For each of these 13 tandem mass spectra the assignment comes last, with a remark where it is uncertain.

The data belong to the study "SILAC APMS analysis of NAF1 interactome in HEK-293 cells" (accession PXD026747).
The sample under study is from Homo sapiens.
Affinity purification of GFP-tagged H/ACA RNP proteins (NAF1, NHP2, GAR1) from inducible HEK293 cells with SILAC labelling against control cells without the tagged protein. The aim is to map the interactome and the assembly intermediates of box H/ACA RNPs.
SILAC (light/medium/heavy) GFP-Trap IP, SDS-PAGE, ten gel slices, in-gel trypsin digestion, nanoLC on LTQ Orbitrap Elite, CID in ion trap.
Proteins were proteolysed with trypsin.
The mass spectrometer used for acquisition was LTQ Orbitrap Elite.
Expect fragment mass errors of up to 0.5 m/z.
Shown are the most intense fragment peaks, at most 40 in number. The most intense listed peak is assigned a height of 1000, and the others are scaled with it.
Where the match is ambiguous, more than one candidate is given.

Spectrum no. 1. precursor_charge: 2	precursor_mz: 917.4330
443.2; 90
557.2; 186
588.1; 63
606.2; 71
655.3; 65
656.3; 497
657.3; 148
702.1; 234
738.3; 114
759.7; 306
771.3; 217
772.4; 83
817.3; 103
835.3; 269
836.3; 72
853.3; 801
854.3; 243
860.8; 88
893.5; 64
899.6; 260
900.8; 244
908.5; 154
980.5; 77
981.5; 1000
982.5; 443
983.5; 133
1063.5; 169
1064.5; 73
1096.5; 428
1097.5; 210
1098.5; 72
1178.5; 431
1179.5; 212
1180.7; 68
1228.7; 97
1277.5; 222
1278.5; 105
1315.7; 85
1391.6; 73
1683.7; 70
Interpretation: GGSDDSSK[+4.0251]DPIDVNYEK[+4.0251] - 0.99
PTMs: a SILAC label on K8 and a SILAC label on K17; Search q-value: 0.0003; Protein's organism: Homo sapiens; Precursor neutral mass: 1832.851 Da; Residues whose order the peaks leave open: P10-I11, Y15-E16
Fragment matches:
981.5  y8
853.3  b9
656.3  y5
982.5  y8 isotope
1178.5  b12
1096.5  y9
759.7  y13^2+
835.3  b9-H2O
854.3  b9 isotope
702.1  y12^2+
1277.5  b13
771.3  y6
1179.5  b12 isotope
1097.5  y9 isotope
557.2  y4
1063.5  b11
908.5  precursor-H2O^2+
657.3  y5 isotope
738.3  b8
1278.5  b13 isotope
817.3  y14^2+
1228.7  y10
443.2  y3
860.8  y15^2+
1315.7  y11
772.4  y6 isotope
1391.6  b14
1064.5  b11 isotope
606.2  b7
1683.7  b16
588.1  b7-H2O

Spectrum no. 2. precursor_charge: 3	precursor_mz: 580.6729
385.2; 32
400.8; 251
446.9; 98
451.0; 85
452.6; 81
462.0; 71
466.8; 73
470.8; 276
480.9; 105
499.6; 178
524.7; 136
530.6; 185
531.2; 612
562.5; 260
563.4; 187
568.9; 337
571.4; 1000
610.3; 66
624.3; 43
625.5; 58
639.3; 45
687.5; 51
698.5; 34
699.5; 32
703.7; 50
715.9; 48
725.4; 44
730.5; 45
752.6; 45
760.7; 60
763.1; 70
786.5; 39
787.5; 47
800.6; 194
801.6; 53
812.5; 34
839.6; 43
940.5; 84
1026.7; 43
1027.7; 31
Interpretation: R[+6.0201]PPAAPENTPLVPSGVK[+4.0251] - 0.70 or another sequence or form - 0.30
Precursor neutral mass: 1738.997 Da
Fragment matches:
470.8  b9^2+
400.8  y8^2+
800.6  y8
499.6  b5 or y10-H2O^2+
940.5  b9
625.5  b12^2+
801.6  y8 isotope
703.7  y7
725.4  b7
839.6  b8

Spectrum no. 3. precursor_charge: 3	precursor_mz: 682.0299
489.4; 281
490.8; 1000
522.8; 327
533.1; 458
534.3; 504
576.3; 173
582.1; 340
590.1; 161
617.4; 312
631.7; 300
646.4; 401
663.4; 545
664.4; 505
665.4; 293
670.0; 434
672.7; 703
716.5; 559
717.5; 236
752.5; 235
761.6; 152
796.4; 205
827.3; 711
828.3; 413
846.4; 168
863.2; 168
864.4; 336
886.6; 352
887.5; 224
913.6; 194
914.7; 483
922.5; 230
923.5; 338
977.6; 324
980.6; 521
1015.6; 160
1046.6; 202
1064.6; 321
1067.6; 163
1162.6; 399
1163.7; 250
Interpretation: VVSQYSSLLSPMSVNAVMK[+4.0251] - 0.90
PTMs: a SILAC label on K19; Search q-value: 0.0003; Protein's organism: Homo sapiens; Precursor neutral mass: 2043.068 Da; Residues whose order the peaks leave open: S3-L8, P11-M12, V14-K19
Fragment matches:
490.8  y9^2+
980.6  y9
534.3  y10^2+
533.1  b10^2+
923.5  y17^2+
864.4  b8
977.6  b9
1064.6  b10
665.4  y6
489.4  b9^2+
752.5  y7
1046.6  b10-H2O
846.4  b8-H2O
1067.6  y10

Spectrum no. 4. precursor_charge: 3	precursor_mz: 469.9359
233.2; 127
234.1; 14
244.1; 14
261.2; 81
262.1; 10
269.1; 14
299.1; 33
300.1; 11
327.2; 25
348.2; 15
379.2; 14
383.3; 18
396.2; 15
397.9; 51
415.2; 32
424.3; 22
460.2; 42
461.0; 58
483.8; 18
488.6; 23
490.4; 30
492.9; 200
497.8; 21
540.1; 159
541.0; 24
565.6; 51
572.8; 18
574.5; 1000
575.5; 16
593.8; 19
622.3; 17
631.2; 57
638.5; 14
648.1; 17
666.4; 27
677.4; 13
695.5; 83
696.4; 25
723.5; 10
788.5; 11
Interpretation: FLYPTNALVTHK[+4.0251] - 0.80 or another sequence or form - 0.20
Precursor neutral mass: 1406.786 Da
Fragment matches:
574.5  y10^2+
492.9  y9^2+
233.2  a2
261.2  b2
461.0  b8^2+
631.2  y11^2+
424.3  b3

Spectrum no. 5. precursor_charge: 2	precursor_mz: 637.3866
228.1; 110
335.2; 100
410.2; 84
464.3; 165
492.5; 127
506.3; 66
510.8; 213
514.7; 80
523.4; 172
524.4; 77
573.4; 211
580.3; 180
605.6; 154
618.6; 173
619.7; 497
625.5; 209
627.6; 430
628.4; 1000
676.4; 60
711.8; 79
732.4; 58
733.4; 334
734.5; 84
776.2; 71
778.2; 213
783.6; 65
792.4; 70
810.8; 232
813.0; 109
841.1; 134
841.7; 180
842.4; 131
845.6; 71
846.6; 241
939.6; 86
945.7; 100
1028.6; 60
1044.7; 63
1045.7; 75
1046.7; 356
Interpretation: VQTVLGLVEPSK[+4.0251] - 0.99
PTMs: a SILAC label on K12; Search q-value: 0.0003; Protein's organism: Homo sapiens; Precursor neutral mass: 1272.759 Da; Residues whose order the peaks leave open: V1-Q2, L7-V8, P10-K12
Fragment matches:
628.4  precursor-H2O^2+
1046.7  y10
733.4  y7
846.6  y8
580.3  b6-H2O
523.4  b5-H2O
464.3  y4
228.1  b2
335.2  y3
945.7  y9
939.6  b9
734.5  y7 isotope
410.2  b4-H2O
792.4  b8-H2O
676.4  y6
1028.6  y10-H2O

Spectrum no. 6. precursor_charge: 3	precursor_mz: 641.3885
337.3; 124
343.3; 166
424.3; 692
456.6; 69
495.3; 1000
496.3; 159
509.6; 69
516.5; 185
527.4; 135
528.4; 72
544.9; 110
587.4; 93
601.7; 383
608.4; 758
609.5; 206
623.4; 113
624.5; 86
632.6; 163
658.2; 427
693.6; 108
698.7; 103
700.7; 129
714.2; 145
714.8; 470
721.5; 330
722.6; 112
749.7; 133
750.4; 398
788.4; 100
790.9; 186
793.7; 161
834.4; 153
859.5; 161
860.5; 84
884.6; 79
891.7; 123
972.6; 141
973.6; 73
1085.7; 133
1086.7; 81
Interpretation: none found
Precursor neutral mass: 1921.144 Da

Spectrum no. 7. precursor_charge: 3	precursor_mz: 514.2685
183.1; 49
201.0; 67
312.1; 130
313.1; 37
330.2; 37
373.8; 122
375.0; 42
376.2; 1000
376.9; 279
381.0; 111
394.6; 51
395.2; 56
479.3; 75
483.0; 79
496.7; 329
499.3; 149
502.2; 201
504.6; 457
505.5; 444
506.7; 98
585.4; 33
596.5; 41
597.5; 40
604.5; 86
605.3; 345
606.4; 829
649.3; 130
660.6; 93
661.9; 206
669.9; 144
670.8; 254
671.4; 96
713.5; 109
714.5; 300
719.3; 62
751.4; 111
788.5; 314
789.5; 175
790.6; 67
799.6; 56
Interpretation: LSEPVPQTNAHESK[+4.0251] - 0.70 or another sequence or form - 0.30
Precursor neutral mass: 1539.784 Da
Fragment matches:
376.2  b7^2+
606.4  y11^2+
605.3  b6-H2O
714.5  y13^2+
670.8  y12^2+
661.9  y12-H2O^2+
499.3  y9-H2O^2+
312.1  b3-H2O or b6^2+
751.4  b7
201.0  b2
183.1  b2-H2O
330.2  b3

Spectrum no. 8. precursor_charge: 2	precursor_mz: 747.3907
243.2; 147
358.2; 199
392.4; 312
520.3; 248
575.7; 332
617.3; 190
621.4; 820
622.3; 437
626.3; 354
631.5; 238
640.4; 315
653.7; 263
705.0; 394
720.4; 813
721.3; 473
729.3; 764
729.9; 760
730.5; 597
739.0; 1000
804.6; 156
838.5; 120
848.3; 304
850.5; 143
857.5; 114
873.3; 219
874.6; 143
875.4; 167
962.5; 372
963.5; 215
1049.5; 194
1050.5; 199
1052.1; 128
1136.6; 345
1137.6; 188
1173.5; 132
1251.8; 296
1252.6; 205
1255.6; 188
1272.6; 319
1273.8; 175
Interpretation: LEDSSNQVTQAVAK[+4.0251] - 0.99
PTMs: a SILAC label on K14; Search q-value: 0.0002; Protein's organism: Homo sapiens; Precursor neutral mass: 1492.767 Da; Residues whose order the peaks leave open: L1-E2, A13-K14
Fragment matches:
621.4  y6
720.4  y7
721.3  y7 isotope
622.3  y6 isotope
962.5  y9
626.3  y12^2+
1136.6  y11
1272.6  b12
392.4  y4
848.3  y8
1251.8  y12
520.3  y5
873.3  b8
963.5  y9 isotope
1252.6  y12 isotope
358.2  b3
1049.5  y10
617.3  y12-H2O^2+
1255.6  b12-NH3
1137.6  y11 isotope
243.2  b2
1173.5  b11

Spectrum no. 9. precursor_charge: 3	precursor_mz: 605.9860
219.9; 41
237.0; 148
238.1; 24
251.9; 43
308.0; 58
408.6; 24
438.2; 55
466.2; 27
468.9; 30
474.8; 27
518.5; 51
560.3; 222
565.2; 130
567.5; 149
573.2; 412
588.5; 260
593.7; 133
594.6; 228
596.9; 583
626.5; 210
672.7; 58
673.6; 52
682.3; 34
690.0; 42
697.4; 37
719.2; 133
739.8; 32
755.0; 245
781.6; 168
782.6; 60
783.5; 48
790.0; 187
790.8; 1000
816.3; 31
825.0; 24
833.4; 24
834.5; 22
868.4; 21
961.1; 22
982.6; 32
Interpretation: VHAAADK[+4.0251]HNSVEDSVTK[+4.0251] - 0.99
PTMs: a SILAC label on K7 and a SILAC label on K17; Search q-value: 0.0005; Protein's organism: Homo sapiens; Precursor neutral mass: 1814.936 Da; Residues whose order the peaks leave open: A5-D6, H8-N9, E12-D13, S14-V15
Fragment matches:
790.8  y15^2+
573.2  y16^3+
755.0  y14^2+
560.3  y10^2+
626.5  y11^2+
781.6  y7 or y15-H2O^2+
567.5  b11^2+ or y16-NH3^3+
237.0  b2
719.2  y13^2+
565.2  b6
308.0  b3
438.2  y4
518.5  b10^2+
251.9  y2
690.0  b13^2+
697.4  b7
682.3  y6
816.3  b8-H2O
474.8  b9^2+
833.4  b16^2+
868.4  y8

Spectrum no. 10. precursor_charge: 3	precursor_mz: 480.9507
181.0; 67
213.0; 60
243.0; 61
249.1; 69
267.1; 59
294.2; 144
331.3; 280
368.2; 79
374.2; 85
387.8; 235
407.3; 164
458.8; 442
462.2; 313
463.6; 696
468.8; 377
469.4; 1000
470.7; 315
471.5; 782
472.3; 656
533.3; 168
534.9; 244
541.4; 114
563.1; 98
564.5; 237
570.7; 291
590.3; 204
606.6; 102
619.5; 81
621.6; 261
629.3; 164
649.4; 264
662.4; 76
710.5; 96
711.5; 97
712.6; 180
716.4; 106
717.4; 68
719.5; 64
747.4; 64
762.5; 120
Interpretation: QATLHQLNQILR[+6.0201] - 0.99
PTMs: a heavy SILAC label on R12; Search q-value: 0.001; Protein's organism: Homo sapiens; Precursor neutral mass: 1439.830 Da; Residues whose order the peaks leave open: Q1-A2, T3-Q6, N8-Q9
Fragment matches:
331.3  b6-H2O^2+
649.4  y5
621.6  y10^2+
387.8  b7-H2O^2+
533.3  b5-H2O
407.3  y3
294.2  y2
762.5  y6
662.4  b6-NH3
181.0  y1

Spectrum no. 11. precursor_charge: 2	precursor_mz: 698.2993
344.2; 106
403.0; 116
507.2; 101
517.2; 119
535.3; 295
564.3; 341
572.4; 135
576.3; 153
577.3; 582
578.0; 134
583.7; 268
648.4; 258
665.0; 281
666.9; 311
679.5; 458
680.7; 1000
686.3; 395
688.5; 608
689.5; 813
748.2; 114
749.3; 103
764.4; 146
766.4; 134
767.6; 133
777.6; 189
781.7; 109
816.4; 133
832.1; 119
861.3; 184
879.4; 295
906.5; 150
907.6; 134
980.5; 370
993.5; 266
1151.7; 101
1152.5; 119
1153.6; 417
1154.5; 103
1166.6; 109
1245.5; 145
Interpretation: DNWTDAEGYYR[+6.0201] - 0.99
PTMs: a heavy SILAC label on R11; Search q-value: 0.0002; Protein's organism: Homo sapiens; Precursor neutral mass: 1394.584 Da; Residues whose order the peaks leave open: D1-N2, A6-E7, Y10-R11
Fragment matches:
689.5  precursor-H2O^2+
686.3  b6-NH3
980.5  y8
564.3  y4
879.4  y7
861.3  y7-H2O or a8
764.4  y6
517.2  b4
1166.6  y9
344.2  y2
507.2  y3

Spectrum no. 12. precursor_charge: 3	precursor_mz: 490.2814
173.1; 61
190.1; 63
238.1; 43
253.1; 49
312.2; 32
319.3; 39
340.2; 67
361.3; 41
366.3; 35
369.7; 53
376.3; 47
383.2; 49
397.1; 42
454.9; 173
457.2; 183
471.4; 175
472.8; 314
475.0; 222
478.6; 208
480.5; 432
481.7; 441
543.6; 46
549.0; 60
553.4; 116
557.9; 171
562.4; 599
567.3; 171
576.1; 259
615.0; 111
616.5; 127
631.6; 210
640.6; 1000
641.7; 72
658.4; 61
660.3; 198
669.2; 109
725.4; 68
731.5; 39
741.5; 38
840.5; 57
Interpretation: GK[+4.0251]EQER[+6.0201]PPEAVSK[+4.0251] - 0.99
PTMs: a SILAC label on K2, a heavy SILAC label on R6 and a SILAC label on K13; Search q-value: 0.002; Protein's organism: Homo sapiens; Precursor neutral mass: 1467.822 Da; Residues whose order the peaks leave open: E3-R6, P7-V11
Fragment matches:
640.6  y11^2+
576.1  y10^2+ or b5
631.6  y11-H2O^2+
660.3  b12^2+
471.4  y12^3+
557.9  b10-H2O^2+
616.5  b11^2+
190.1  b2
173.1  b2-NH3
369.7  b6^2+
238.1  y2
731.5  y7
366.3  y7^2+

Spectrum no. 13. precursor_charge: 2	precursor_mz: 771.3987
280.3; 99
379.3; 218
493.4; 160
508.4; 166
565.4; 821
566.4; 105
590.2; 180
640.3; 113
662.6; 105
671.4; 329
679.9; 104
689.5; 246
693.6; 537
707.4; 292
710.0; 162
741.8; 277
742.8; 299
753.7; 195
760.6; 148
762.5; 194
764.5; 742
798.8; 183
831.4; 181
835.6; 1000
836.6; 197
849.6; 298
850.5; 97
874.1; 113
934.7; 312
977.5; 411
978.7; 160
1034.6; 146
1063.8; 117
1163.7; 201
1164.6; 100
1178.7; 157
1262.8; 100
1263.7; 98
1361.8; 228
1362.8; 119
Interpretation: SLYDEVAAQGEVVR[+6.0201] - 0.99
PTMs: a heavy SILAC label on R14; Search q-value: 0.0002; Protein's organism: Homo sapiens; Precursor neutral mass: 1540.783 Da; Residues whose order the peaks leave open: S1-L2
Fragment matches:
835.6  y8
565.4  y5
764.5  y7
693.6  y6
977.5  b9
671.4  y12^2+
934.7  y9
849.6  b8
707.4  b6
689.5  b6-H2O
1361.8  b13
379.3  y3
1163.7  b11
836.6  y8 isotope
762.5  precursor-H2O^2+
831.4  b8-H2O
590.2  y11^2+ or b5-H2O
508.4  y4
978.7  b9 isotope
1178.7  y11
1034.6  b10
1362.8  b13 isotope
1063.8  y10
566.4  y5 isotope
662.6  y12-H2O^2+
1164.6  b11 isotope
1262.8  b12
280.3  y2
1263.7  b12 isotope
850.5  b8 isotope